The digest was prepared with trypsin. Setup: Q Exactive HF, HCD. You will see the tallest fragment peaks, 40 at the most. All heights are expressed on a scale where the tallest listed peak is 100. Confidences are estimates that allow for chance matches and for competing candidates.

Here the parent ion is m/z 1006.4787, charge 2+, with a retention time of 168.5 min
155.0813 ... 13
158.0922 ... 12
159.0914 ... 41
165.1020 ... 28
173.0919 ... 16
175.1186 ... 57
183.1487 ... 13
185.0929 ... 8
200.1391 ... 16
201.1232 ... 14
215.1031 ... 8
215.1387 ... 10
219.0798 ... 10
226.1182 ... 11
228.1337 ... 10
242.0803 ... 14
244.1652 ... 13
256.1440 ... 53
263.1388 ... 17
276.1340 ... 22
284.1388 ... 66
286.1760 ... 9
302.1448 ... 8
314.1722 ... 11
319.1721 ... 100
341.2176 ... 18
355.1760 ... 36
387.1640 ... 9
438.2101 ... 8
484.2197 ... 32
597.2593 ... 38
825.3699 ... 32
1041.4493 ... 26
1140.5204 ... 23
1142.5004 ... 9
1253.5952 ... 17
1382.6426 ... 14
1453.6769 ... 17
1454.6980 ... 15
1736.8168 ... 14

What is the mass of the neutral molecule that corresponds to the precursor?
A neutral mass of 2010.943 Da follows from (m/z − 1.00728) × 2.

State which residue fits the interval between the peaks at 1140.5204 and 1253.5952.
The gap comes to 113.0748. The residue that fits is leucine or isoleucine (L/I), residue mass 113.0841.

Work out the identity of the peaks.
175.1186: y1+ +R, 319.1721: y3+ +GS, 597.2593: y5+ +YD, 825.3699: y7+ +ID, 1041.4493: y9+ +TD, 1140.5204: y10+ +V, 1253.5952: y11+ +L, 1382.6426: y12+ +E, 1453.6769: y13+ +A, 1736.8168: y15+ +PW, 276.1340: b2+ +FQ, 158.0922: y1-NH3+, 302.1448: y3-NH3+, 355.1760: b3-H2O+, 201.1232: VT internal, 226.1182: QP internal, 256.1440: PW-CO internal, 284.1388: PW internal, 314.1722: AEL internal, 387.1640: WAE internal, 484.2197: PWAE internal, 159.0914: Imm-W

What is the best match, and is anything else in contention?
1. FQPWAELVTDIDYDGSR	secure

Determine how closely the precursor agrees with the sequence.
Calculated m/z 1006.4734 implies an error of +5.2 ppm.

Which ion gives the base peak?
That's y3+ at m/z 319.1721, in other words the last 3 residues (GSR), charge 1+.